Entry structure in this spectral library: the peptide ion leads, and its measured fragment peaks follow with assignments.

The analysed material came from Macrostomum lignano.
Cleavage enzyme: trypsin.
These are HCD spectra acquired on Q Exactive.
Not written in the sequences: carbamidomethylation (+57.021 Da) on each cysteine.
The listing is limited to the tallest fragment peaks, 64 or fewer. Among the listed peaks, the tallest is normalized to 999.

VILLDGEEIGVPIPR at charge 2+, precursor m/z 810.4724
102.06: 37 (Imm-E)
110.07: 125
115.09: 40
120.08: 210
129.10: 164
136.08: 131
143.12: 35
159.09: 72
166.06: 39
169.10: 39
173.13: 32
175.12: 143 (y1+)
183.11: 30
183.15: 70 (int(PI-CO))
185.17: 999 (a2+)
197.13: 34 (int(VP))
199.11: 56
199.18: 208 (int(IL-CO))
201.12: 28
211.14: 51 (int(PI))
212.14: 27
213.16: 824 (b2+)
215.14: 31
223.16: 41
226.12: 28
227.10: 126
227.18: 144 (int(IL))
234.12: 56
242.15: 27
244.13: 26
251.15: 174
255.15: 163 (y2-NH3+)
270.18: 30 (int(IGV))
272.17: 296 (y2+)
281.22: 65
286.14: 28 (int(LDG))
295.14: 45
302.10: 42 (int(DGE))
302.15: 33
304.29: 47
316.11: 31 (int(GEE))
326.24: 327 (b3+)
342.20: 100 (int(LLD))
374.17: 108
385.25: 26 (y3+)
398.22: 91
415.18: 37 (int(LDGE))
465.28: 27 (y4-NH3+)
482.31: 436 (y4+)
521.24: 30
581.38: 55 (y5+)
638.40: 304 (y6+)
749.49: 45
751.48: 126 (y7+)
880.53: 85 (y8+)
945.51: 90
1009.57: 33 (y9+)
1066.59: 185 (y10+)
1076.55: 31
1181.62: 188 (y11+)
1294.70: 74 (y12+)
1295.69: 45
1370.69: 26
1407.78: 71 (y13+)
Certainty: very likely, 90%
Alternative assignments: VILLDGEEIGVPLPR, long shot, 5%

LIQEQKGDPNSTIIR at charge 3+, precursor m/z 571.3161
101.07: 231 (Imm-Q)
102.06: 47 (Imm-E)
114.47: 34
129.07: 52
129.10: 325
133.80: 41
167.08: 45
173.90: 35
175.12: 155 (y1+)
188.26: 36
199.18: 999 (a2+)
212.10: 86 (int(PN))
227.18: 170 (b2+)
230.11: 72 (int(QE-CO))
239.15: 118
240.10: 115 (int(QE-H2O))
240.13: 155
241.08: 80
242.43: 41
258.11: 138 (int(QE))
271.18: 50 (y2-NH3+)
288.20: 70 (y2+)
301.15: 41 (int(KGD))
304.29: 96
357.67: 39
367.02: 36
368.16: 48 (int(QEQ-H2O))
369.14: 50
386.17: 62 (int(QEQ))
392.22: 63 (y7-NH3++)
400.74: 66 (y7++)
401.29: 97 (y3+)
411.20: 56
412.18: 58
502.33: 91 (y4+)
534.24: 44
540.24: 54
550.81: 78 (y10++)
589.37: 174 (y5+)
605.82: 46 (y11-H2O++)
606.32: 72 (y11-NH3++)
668.30: 78
669.28: 136
686.31: 51
703.41: 78 (y6+)
725.87: 66
734.38: 101 (y13-H2O++)
734.88: 233 (y13-NH3++)
743.39: 48 (y13++)
752.65: 80
782.44: 44
783.44: 73 (y7-NH3+)
800.38: 66
800.46: 799 (y7+)
820.29: 39
915.49: 48 (y8+)
961.91: 46
972.51: 181 (y9+)
1126.21: 47
1343.72: 46
Certainty: near certain, 99%

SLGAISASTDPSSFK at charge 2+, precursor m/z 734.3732
101.01: 58
101.07: 71 (int(GA-CO))
103.02: 141
104.07: 93
104.11: 222
120.08: 213 (Imm-F)
122.08: 301
129.07: 68 (int(GA))
129.10: 380 (y1-H2O+)
130.09: 77 (y1-NH3+)
134.99: 270
136.08: 135
147.11: 182 (y1+)
150.99: 62
157.13: 63
159.08: 65 (int(SA))
162.00: 139
166.97: 65
167.02: 291
171.11: 77 (int(LG))
173.13: 578 (a2+)
175.12: 124
177.00: 129
184.07: 289
185.16: 59
197.13: 73
199.18: 85
201.09: 75
201.12: 417 (b2+)
205.04: 227
207.07: 74
209.03: 119
210.03: 70
225.02: 110
230.08: 77
237.01: 108
240.13: 78 (b3-H2O+)
242.15: 92 (int(LGA))
246.18: 92
258.15: 731 (b3+)
263.10: 57
294.18: 64 (y2+)
301.19: 231 (a4+)
311.17: 207 (b4-H2O+)
329.18: 525 (b4+)
342.20: 204
357.03: 77
381.21: 86 (y3+)
393.25: 86
398.20: 81
414.27: 71
415.04: 98
461.28: 101
475.26: 82
489.27: 106
508.28: 91
547.29: 79 (y5-H2O+)
565.30: 999 (y5+)
781.37: 63 (y7+)
868.41: 207 (y8+)
939.44: 155 (y9+)
1026.47: 533 (y10+)
1139.56: 183 (y11+)
1267.62: 74 (y13+)
Certainty: near certain, 99%

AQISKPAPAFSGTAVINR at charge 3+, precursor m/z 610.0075
101.07: 56 (Imm-Q)
110.07: 177
115.09: 65
120.08: 54
120.08: 999 (Imm-F)
129.10: 739
131.08: 339
136.08: 210
141.10: 138
143.12: 71
155.08: 64
159.08: 409
166.05: 129
169.10: 254
171.11: 78
175.12: 485 (y1+)
183.08: 332 (b2-NH3+)
183.15: 95
186.12: 73
197.13: 57
199.18: 180
200.10: 745 (b2+)
201.12: 67
203.10: 59
209.85: 65
209.87: 795
209.88: 319
209.90: 55
212.10: 74
215.14: 142
216.13: 142
227.14: 283
227.18: 80
242.11: 61
253.13: 56
254.15: 87 (int(TAV-H2O))
269.16: 190
272.14: 73 (y2-NH3+)
272.16: 828 (int(TAV))
299.13: 63
313.19: 75 (b3+)
316.16: 61 (int(PAF))
325.19: 58
337.19: 78 (int(PAPA))
368.23: 103
385.25: 202
402.25: 209 (y3+)
417.75: 183
474.29: 144
501.31: 273 (y4+)
530.83: 80
548.32: 187
572.35: 208 (y5+)
673.40: 114 (y6+)
676.41: 89
730.42: 207 (y7+)
733.44: 425
799.44: 63 (y8-H2O+)
817.45: 263 (y8+)
834.48: 679
864.49: 74 (b9+)
947.57: 273
964.52: 76 (y9+)
1060.65: 84
Certainty: near certain, 99%

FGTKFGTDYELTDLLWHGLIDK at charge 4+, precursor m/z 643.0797
102.06: 122 (Imm-E)
103.05: 52
110.07: 104 (Imm-H)
119.05: 53
120.08: 999 (Imm-F)
129.10: 379 (y1-H2O+)
130.09: 95 (y1-NH3+)
132.08: 31
136.08: 675 (Imm-Y)
142.12: 31
147.11: 128 (y1+)
159.09: 139 (Imm-W)
171.08: 30
177.10: 72 (a2+)
187.14: 39 (int(LT-CO))
189.09: 27 (int(TD-CO))
195.09: 33 (int(HG))
197.13: 61 (int(LT-H2O))
199.18: 35
201.12: 70 (int(DL-CO))
205.10: 94 (b2+)
212.14: 38 (int(TK-H2O))
215.14: 120 (int(LT))
217.08: 107 (int(TD))
226.12: 40
229.12: 43 (int(DL))
230.15: 41 (int(TK))
243.13: 34 (int(EL))
244.13: 31 (y2-H2O+)
251.10: 79
262.14: 169 (y2+)
265.12: 47 (int(YE-CO))
293.11: 50 (int(YE))
312.16: 53 (int(LTD-H2O))
324.15: 42 (int(WH))
326.17: 26
330.17: 176 (int(LTD))
341.70: 30 (y6++)
342.20: 32 (int(DLL))
375.22: 48 (y3+)
381.17: 25 (int(WHG))
415.25: 28
416.23: 43 (b4-H2O+)
418.70: 27 (b8-H2O++)
421.25: 37 (int(HGLI))
434.24: 44 (b4+)
435.24: 28
441.20: 28
443.25: 55 (int(LTDL))
494.25: 28 (int(LWHG))
536.28: 39
545.33: 150 (y5+)
547.82: 34 (y9++)
563.30: 32 (b5-H2O+)
581.31: 24 (b5+)
607.34: 39
655.86: 39 (y11++)
656.36: 52 (y11++ isotope)
682.39: 144 (y6+)
722.36: 26
854.41: 88 (b8+)
868.47: 111 (y7+)
981.56: 59 (y8+)
982.55: 27
Certainty: near certain, 99%